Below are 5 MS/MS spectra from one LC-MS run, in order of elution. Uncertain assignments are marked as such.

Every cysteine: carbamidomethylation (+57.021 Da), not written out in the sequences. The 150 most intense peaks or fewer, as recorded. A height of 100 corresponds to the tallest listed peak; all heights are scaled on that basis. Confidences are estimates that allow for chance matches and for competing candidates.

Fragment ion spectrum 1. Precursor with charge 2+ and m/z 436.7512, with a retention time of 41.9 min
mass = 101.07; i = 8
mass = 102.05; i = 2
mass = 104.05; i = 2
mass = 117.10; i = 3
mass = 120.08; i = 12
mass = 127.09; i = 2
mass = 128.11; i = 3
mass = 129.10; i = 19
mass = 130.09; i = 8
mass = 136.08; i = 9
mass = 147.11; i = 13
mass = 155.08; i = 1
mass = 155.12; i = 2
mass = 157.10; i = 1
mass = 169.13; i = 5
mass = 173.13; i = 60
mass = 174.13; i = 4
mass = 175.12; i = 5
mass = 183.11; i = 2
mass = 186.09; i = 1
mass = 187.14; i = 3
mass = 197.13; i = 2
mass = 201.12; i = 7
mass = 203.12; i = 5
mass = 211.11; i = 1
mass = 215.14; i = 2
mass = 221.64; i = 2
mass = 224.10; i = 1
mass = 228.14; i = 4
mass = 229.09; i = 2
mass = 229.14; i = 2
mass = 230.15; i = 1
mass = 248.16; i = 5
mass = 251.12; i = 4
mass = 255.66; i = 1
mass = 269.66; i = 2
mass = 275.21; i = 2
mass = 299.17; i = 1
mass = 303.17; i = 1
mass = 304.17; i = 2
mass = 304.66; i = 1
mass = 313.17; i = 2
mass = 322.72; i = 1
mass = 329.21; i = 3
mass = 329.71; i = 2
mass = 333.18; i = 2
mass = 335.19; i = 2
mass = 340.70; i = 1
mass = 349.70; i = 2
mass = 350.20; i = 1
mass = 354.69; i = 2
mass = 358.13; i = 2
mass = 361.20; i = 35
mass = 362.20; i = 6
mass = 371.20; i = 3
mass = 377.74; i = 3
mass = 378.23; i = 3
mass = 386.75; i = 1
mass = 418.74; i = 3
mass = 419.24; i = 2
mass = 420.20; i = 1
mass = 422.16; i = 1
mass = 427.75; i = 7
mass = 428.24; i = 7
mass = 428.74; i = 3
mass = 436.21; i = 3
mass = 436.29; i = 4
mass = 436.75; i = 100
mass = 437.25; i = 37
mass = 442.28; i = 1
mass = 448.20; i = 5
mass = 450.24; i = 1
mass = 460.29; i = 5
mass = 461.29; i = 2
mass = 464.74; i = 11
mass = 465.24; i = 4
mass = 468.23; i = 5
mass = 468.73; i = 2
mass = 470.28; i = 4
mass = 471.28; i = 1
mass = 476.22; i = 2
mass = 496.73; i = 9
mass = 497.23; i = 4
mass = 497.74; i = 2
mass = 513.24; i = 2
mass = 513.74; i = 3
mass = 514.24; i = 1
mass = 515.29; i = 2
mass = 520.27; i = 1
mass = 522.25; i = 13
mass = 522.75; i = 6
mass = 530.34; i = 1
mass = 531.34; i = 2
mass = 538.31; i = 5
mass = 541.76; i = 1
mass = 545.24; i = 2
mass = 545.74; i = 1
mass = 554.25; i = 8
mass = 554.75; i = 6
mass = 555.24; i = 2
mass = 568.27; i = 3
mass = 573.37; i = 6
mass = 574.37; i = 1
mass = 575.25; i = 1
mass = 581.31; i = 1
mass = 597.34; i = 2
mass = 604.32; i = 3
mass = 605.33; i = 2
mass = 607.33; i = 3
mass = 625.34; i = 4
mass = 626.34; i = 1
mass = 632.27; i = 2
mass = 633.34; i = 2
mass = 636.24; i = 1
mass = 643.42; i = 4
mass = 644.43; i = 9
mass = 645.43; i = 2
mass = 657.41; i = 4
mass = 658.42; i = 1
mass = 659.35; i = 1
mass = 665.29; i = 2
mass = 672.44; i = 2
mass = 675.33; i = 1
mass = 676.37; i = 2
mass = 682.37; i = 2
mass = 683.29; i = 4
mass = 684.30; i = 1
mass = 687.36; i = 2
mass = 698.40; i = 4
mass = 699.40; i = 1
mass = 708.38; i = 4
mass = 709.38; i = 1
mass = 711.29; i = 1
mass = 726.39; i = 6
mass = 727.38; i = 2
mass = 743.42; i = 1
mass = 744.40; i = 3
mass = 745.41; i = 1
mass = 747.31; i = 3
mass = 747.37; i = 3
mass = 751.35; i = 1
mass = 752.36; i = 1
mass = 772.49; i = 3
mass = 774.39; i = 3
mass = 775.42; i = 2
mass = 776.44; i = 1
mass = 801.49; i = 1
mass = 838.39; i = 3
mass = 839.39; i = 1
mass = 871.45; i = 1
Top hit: PVRGQSTK - 0.85
Share of listed intensity explained: 38%; Bond coverage: 5 of 7; Precursor neutral mass: 871.488 Da
Fragment matches: precursor^2+ at 436.75, precursor^2+ iso1 at 437.25, y1-H2O at 129.10, y1 at 147.11, y1-NH3 at 130.09, Imm-Q at 101.07, precursor-H2O^2+ at 427.75, precursor-NH3^2+ at 428.24, b7 at 726.39, a2 at 169.13, b5 at 538.31, y2 at 248.16, b7-H2O at 708.38, b6 at 625.34, a7 at 698.40, b6-H2O at 607.33, precursor-NH3^2+ iso1 at 428.74, b7-H2O^2+ at 354.69, b2 at 197.13, y6 at 676.37, a6 at 597.34, y3 at 335.19, b6^2+ at 313.17, b5^2+ at 269.66, b6-H2O^2+ at 304.17, a7 iso1 at 699.40, y2-H2O at 230.15, y5 at 520.27, b7-H2O iso1 at 709.38, b6-NH3^2+ at 304.66, y6-NH3 at 659.35, b6 iso1 at 626.34

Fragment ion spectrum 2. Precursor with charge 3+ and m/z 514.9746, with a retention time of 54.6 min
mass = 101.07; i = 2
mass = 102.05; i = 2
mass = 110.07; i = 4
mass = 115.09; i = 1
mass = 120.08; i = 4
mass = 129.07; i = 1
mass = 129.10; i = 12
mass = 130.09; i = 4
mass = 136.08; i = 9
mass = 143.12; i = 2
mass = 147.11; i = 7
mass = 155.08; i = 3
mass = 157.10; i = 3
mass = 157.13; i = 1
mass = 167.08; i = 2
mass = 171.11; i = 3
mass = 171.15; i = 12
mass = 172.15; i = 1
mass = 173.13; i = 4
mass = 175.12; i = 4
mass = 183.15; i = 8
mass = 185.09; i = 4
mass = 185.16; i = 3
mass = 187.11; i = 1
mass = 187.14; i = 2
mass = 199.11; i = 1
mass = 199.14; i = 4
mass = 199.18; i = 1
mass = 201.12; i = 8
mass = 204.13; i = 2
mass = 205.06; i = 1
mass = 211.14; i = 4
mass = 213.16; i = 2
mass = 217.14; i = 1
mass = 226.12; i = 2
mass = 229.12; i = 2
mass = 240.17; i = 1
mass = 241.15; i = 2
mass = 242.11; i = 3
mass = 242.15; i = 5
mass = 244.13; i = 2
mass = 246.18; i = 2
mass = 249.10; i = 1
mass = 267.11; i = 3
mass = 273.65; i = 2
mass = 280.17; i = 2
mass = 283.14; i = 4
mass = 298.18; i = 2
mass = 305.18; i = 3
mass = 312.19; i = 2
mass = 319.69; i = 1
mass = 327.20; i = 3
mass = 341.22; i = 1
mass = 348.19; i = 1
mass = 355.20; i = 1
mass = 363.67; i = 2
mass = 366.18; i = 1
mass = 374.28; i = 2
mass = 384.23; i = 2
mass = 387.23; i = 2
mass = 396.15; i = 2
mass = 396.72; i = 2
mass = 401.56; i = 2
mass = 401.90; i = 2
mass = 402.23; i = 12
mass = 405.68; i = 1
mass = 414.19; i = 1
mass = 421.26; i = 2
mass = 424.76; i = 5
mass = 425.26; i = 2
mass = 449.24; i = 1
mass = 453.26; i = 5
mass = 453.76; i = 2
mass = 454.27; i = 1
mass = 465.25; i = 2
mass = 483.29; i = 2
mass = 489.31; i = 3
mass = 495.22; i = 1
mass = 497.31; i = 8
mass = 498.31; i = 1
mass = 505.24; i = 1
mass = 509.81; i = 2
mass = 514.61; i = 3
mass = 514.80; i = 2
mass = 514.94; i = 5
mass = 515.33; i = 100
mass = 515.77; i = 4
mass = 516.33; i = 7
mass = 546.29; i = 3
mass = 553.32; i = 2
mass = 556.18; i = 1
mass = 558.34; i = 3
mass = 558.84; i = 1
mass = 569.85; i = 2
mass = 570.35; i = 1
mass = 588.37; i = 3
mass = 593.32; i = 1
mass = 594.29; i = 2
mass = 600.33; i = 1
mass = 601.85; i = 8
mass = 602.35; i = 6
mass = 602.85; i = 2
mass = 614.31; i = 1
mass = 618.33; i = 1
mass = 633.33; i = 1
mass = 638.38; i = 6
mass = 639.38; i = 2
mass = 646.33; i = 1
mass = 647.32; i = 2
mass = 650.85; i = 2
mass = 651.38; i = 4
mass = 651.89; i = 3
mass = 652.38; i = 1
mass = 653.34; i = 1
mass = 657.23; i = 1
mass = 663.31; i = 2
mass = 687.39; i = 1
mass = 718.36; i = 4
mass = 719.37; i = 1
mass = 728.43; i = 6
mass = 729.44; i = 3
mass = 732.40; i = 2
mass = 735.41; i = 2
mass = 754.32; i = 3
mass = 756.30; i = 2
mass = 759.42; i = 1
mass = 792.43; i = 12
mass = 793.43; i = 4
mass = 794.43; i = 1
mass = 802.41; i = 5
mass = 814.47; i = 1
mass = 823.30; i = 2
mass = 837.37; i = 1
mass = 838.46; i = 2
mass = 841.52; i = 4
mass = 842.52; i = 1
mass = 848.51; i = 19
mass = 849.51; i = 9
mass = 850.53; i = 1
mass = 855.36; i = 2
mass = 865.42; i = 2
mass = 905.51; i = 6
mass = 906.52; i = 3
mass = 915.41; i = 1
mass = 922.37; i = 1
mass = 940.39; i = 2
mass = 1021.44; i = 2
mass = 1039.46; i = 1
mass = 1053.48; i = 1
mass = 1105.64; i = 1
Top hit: GAIVSGPIPLPTHKR - 0.99
Share of listed intensity explained: 16%; Bond coverage: 7 of 14; Precursor neutral mass: 1541.902 Da
Fragment matches: y7 at 848.51, y7 iso1 at 849.51, y11^2+ at 601.85, y11^2+ iso1 at 602.35, y5 at 638.38, b3 at 242.15, y7^2+ at 424.76, Imm-H at 110.07, y12^2+ at 651.38, y1 at 175.12, y10^2+ at 558.34, a2 at 101.07, y11^2+ iso2 at 602.85, y7^2+ iso1 at 425.26, y5 iso1 at 639.38, b2 at 129.07, y7 iso2 at 850.53, y5^2+ at 319.69, y10^2+ iso1 at 558.84, b4 at 341.22

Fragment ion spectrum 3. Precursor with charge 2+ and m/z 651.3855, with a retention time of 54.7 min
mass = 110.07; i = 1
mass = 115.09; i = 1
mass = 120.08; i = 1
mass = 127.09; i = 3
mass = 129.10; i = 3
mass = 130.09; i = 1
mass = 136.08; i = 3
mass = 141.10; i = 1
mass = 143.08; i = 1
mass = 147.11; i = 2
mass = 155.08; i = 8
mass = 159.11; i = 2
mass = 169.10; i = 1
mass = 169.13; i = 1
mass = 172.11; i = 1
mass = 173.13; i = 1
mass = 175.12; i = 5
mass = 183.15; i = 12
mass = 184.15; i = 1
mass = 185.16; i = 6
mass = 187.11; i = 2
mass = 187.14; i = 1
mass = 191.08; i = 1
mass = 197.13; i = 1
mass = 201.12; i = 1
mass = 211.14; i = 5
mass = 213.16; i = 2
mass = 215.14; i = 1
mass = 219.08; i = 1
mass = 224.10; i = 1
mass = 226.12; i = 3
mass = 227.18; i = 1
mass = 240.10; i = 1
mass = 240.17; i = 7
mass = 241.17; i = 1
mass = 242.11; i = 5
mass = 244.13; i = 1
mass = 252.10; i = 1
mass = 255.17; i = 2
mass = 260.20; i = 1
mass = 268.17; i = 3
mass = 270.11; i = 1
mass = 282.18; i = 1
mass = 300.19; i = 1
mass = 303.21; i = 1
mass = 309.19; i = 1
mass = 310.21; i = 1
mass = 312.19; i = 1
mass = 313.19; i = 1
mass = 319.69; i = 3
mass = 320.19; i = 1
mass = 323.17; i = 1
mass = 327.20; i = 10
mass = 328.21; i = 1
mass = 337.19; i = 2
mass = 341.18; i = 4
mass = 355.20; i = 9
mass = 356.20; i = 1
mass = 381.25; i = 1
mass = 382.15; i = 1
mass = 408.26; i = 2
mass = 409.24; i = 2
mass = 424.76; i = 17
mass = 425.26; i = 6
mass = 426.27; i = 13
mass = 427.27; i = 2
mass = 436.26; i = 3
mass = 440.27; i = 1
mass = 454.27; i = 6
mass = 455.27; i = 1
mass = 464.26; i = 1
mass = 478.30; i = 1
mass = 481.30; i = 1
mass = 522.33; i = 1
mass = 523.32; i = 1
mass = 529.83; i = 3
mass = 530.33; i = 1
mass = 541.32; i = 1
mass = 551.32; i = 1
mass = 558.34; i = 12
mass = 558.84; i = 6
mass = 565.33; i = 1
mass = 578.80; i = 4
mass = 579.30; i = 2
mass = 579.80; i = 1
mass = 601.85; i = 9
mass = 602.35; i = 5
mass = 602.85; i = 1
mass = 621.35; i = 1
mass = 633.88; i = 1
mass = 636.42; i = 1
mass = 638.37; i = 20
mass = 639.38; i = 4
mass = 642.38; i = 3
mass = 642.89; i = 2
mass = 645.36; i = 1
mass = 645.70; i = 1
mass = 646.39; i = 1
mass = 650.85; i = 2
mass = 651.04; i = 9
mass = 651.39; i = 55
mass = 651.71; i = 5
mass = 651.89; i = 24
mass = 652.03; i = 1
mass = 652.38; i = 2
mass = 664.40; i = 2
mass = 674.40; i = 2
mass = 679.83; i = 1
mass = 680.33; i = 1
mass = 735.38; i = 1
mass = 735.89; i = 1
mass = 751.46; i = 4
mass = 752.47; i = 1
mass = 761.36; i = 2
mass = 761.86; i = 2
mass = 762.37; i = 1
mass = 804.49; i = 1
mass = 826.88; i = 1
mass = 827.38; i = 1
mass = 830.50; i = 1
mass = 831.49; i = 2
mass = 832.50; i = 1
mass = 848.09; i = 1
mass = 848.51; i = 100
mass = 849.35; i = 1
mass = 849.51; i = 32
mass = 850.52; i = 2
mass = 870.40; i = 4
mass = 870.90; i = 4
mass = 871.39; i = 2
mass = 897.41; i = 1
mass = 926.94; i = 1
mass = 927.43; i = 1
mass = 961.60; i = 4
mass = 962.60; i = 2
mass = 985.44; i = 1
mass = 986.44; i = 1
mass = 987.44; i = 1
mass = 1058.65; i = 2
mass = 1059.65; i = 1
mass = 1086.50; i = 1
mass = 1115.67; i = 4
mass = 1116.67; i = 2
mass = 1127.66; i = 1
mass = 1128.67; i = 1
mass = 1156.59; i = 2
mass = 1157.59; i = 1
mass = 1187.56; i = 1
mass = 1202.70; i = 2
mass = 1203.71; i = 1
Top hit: VSGPIPLPTHKR - 0.99
Share of listed intensity explained: 78%; Bond coverage: 11 of 11; Precursor neutral mass: 1300.756 Da
Fragment matches: y7 at 848.51, precursor^2+ at 651.39, y7 iso1 at 849.51, precursor^2+ iso1 at 651.89, y5 at 638.37, y7^2+ at 424.76, a5 at 426.27, internal PI-CO at 183.15, y10^2+ at 558.34, y11^2+ at 601.85, internal SGPI at 355.20, internal GP at 155.08, b5 at 454.27, y10^2+ iso1 at 558.84, y7^2+ iso1 at 425.26, y11^2+ iso1 at 602.35, internal PI at 211.14, y1 at 175.12, internal SGP at 242.11, y5 iso1 at 639.38, y10 at 1115.67, b4 at 341.18, y6 at 751.46, y8 at 961.60, y9^2+ at 529.83, internal GPI at 268.17, b3-H2O at 226.12, precursor-H2O^2+ at 642.38, internal GP-CO at 127.09, b5-H2O at 436.26, y7-NH3 at 831.49, y9 at 1058.65, y11 at 1202.70, internal PLPT at 409.24, a5 iso1 at 427.27, a2 at 159.11, y10 iso1 at 1116.67, b2 at 187.11, internal PLPTHK at 674.40, b7 at 664.40, precursor-H2O^2+ iso1 at 642.89, y7 iso2 at 850.52, y8 iso1 at 962.60, a4 at 313.19, y9^2+ iso1 at 530.33, b3 at 244.13, y2 at 303.21, b11 at 1127.66, y9 iso1 at 1059.65, y11 iso1 at 1203.71, y5-NH3 at 621.35, b5 iso1 at 455.27, internal SGPI iso1 at 356.20, y3 at 440.27, b2-H2O at 169.10, y4 at 541.32, internal SGP-H2O at 224.10, y8^2+ at 481.30, internal LPT at 312.19, b6 at 551.32, b4-H2O at 323.17, y7-NH3 iso1 at 832.50, y7-H2O at 830.50, internal PI-CO iso1 at 184.15, Imm-H at 110.07, b11 iso1 at 1128.67, internal PTHK at 464.26, a6 at 523.32, b7-H2O at 646.39, y11^2+ iso2 at 602.85

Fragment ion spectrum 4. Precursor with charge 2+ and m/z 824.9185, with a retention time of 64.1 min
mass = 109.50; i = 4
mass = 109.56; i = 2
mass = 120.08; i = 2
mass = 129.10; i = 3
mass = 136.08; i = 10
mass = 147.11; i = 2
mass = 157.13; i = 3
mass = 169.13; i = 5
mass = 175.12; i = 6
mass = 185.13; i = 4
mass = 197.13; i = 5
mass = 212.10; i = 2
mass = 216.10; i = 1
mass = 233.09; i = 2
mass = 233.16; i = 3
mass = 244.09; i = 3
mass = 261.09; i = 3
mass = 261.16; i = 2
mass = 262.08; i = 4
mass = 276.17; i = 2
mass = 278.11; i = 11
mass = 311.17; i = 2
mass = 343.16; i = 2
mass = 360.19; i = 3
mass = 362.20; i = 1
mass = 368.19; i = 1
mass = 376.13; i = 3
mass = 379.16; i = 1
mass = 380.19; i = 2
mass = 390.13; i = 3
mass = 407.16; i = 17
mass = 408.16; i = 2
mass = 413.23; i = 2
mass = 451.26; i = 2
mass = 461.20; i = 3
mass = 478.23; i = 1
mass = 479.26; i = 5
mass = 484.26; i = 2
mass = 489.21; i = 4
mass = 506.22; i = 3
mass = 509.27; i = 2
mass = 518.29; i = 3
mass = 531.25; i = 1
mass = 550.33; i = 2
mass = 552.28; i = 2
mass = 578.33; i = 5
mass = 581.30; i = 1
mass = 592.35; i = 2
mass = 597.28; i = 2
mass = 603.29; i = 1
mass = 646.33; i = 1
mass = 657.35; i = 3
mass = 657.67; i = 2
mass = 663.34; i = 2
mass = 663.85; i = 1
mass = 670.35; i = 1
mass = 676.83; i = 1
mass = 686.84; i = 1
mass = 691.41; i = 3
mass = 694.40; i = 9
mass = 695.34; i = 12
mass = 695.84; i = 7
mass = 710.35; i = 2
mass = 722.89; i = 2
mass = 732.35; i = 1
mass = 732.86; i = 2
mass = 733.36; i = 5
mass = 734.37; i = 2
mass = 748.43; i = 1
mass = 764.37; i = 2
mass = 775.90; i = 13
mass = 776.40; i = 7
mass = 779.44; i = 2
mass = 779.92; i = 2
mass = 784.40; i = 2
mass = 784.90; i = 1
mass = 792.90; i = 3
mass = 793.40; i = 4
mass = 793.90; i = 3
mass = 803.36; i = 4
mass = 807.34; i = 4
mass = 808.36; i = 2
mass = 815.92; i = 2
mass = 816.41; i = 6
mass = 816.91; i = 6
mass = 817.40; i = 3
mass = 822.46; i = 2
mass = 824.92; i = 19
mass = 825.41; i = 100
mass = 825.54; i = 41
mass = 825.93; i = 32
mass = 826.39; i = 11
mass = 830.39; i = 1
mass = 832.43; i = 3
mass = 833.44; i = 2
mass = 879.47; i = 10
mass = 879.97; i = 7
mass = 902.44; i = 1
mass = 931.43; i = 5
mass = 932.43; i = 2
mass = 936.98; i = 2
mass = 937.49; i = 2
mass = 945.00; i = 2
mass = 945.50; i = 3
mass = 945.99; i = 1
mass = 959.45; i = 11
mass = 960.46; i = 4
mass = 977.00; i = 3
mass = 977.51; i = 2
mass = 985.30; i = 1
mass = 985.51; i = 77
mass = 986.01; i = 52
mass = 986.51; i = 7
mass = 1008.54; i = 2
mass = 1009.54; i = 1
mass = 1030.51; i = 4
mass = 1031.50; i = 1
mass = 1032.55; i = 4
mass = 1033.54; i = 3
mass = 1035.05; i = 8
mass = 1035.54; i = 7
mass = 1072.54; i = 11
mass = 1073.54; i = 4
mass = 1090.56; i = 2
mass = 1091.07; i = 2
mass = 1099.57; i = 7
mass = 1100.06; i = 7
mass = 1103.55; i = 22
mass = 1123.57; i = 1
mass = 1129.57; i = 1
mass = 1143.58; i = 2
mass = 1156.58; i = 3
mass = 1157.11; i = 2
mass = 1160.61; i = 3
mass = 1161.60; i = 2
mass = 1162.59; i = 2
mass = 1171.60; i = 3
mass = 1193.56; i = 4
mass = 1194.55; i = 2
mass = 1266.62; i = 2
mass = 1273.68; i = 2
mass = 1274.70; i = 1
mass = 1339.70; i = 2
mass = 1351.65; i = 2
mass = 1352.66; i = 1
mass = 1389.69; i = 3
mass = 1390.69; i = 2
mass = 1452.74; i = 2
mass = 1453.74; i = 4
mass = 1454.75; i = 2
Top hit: M(+15.99)NNLQSIVSHFNTK - 0.90
Share of listed intensity explained: 8%; Bond coverage: 11 of 13; Precursor neutral mass: 1647.822 Da
Fragment matches: y6 at 733.36, b4 at 489.21, y9 at 1032.55, precursor-CH4SO^2+ iso1 at 793.40, b2 at 262.08, y8 at 945.50, b3 at 376.13, y7 at 832.43, y10 at 1160.61, precursor-CH4SO^2+ at 792.90, y1-H2O at 129.10, y9 iso1 at 1033.54, precursor-CH4SO^2+ iso2 at 793.90, Imm-F at 120.08, y11 at 1273.68, y4 at 509.27, precursor-H2O^2+ at 815.92, y1 at 147.11, y10-NH3 at 1143.58, y10 iso1 at 1161.60, y3 at 362.20, y5 at 646.33

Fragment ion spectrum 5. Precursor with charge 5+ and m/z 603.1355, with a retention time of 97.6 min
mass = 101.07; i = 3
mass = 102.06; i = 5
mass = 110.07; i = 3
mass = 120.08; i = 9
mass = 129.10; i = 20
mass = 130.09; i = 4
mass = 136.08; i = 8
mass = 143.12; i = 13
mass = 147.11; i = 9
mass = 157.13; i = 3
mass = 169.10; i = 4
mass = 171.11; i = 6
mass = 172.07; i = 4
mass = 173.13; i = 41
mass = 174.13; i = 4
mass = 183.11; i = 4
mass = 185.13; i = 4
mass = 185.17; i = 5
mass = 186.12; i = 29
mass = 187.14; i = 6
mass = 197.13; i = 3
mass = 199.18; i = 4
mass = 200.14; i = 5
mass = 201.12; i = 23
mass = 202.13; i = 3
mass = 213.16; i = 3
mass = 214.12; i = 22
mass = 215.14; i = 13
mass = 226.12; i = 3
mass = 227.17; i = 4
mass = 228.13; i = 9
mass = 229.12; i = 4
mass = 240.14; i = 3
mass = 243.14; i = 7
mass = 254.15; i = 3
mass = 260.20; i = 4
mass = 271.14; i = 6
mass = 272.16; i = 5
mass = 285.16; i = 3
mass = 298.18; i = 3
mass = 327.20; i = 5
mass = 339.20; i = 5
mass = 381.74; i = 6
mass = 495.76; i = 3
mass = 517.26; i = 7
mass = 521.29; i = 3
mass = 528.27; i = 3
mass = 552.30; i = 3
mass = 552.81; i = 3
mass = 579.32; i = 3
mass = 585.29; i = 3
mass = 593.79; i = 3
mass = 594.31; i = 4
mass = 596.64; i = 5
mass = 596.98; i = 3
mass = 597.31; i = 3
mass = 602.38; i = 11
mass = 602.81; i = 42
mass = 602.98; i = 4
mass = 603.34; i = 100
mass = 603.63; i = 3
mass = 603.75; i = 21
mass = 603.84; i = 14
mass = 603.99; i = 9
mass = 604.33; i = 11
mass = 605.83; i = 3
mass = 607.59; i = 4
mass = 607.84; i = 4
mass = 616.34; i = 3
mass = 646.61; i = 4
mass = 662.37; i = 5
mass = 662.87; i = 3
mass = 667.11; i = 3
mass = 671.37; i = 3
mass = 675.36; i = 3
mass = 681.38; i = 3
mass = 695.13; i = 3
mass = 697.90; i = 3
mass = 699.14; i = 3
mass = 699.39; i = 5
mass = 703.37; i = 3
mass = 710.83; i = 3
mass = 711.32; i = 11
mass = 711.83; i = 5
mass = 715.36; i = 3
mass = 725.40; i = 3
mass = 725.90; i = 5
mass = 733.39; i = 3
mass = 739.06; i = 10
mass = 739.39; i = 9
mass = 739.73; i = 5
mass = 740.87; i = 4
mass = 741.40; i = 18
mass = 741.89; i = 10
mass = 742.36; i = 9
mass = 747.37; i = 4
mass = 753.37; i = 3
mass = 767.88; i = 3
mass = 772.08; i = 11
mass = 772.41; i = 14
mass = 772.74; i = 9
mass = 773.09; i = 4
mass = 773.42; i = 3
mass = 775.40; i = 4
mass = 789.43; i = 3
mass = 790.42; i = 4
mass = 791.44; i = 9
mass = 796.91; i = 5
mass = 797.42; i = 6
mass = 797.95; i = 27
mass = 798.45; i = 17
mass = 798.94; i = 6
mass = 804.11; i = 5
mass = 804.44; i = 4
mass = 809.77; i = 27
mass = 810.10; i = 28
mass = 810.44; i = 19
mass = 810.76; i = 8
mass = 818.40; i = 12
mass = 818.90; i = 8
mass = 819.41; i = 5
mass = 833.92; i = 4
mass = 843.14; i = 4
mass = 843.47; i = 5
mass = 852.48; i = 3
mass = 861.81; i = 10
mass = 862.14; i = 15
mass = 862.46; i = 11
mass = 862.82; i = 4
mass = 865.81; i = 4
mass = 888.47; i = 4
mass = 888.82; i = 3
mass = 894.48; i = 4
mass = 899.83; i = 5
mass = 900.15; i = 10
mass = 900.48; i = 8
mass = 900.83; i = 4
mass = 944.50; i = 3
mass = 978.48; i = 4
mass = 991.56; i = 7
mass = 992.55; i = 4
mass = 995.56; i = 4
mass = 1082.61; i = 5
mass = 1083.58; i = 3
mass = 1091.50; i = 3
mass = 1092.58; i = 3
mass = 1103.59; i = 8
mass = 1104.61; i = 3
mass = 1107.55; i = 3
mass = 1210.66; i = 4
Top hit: SLLNGVLVQDRDLNIEKPEDLKTATTK isolated at M+1 - 0.75; alternatively SLLN(+0.98)GVLVQDRDLNIEKPEDLKTATTK - 0.10
The extra dalton could be deamidation or an isotope peak.
Organism: Bacteroides intestinalis; Precursor neutral mass: 3010.641 Da (M+1 peak)
Fragment matches for the leading candidate: a2 at 173.13, y21^3+ iso1 at 810.10, y21^3+ at 809.77, b2 at 201.12, y1-H2O at 129.10, y21^3+ iso2 at 810.44, y23^3+ iso1 at 862.14, y20^3+ iso1 at 772.41, y20^3+ at 772.08, y23^3+ at 861.81, y19^3+ at 739.06, y20^3+ iso2 at 772.74, y19^3+ iso1 at 739.39, y1 at 147.11, y10 at 1103.59, y7^2+ at 381.74, internal NGV at 271.14, y19^3+ iso2 at 739.73, y24^3+ at 899.83, Imm-E at 102.06, y11-NH3^2+ at 607.84, a2 iso1 at 174.13, b2-H2O at 183.11, y1-NH3 at 130.09, y10^2+ at 552.30, Imm-Q at 101.07, y5 at 521.29, y11^2+ at 616.34, y10^2+ iso1 at 552.81, internal LNG at 285.16, b2 iso1 at 202.13

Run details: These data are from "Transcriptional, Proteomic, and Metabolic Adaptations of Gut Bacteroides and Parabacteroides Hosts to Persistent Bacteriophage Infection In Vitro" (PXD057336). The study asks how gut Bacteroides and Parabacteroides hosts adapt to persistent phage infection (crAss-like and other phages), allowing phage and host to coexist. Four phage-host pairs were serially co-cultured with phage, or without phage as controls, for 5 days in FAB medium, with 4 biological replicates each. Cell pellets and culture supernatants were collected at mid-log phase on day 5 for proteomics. The protease used was trypsin. Recorded with HCD fragmentation (instrument: Orbitrap Exploris 480).